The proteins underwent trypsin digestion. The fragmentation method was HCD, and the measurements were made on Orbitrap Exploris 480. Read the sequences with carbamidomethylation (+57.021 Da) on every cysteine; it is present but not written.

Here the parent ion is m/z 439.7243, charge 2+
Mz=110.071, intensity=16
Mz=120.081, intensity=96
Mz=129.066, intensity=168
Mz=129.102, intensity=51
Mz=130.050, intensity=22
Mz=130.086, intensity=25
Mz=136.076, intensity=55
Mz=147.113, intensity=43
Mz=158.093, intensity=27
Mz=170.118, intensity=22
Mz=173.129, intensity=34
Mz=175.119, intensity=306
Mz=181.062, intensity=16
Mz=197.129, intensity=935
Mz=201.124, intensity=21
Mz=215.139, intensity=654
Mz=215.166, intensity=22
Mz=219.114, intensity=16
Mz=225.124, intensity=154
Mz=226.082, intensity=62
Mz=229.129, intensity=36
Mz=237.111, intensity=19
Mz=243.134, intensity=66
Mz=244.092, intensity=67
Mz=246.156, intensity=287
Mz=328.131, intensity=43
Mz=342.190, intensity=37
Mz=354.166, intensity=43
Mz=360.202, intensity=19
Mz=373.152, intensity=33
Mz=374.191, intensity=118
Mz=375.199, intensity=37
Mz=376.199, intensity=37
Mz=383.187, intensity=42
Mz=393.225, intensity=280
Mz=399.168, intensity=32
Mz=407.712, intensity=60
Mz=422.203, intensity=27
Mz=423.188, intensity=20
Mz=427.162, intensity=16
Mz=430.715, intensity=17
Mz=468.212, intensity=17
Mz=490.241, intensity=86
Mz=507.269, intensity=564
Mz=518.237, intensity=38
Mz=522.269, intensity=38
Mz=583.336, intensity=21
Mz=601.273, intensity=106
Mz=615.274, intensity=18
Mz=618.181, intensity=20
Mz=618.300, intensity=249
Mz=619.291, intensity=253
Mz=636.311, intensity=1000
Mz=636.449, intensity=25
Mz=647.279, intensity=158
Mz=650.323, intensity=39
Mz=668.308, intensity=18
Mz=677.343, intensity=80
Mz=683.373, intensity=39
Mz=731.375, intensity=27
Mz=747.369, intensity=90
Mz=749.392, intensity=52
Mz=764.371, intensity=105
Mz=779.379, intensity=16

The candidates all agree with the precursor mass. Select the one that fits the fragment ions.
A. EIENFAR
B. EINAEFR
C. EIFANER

Best fit: A

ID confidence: almost certain, 99%
What each peak is:
- 175.119: y1
- 246.156: y2
- 393.225: y3
- 507.269: y4
- 636.311: y5
- 749.392: y6
- 375.199: y6 2+
- 243.134: b2
- 158.093: y1-NH3
- 229.129: y2-NH3
- 376.199: y3-NH3
- 490.241: y4-NH3
- 618.300: y5-H2O
- 225.124: b2-H2O
- 354.166: b3-H2O
- 468.212: b4-H2O
- 615.274: b5-H2O
- 215.139: a2
- 430.715: precursor-H2O 2+
- 219.114: int. FA
- 226.082: int. EN-H2O
- 244.092: int. EN
- 120.081: immonium F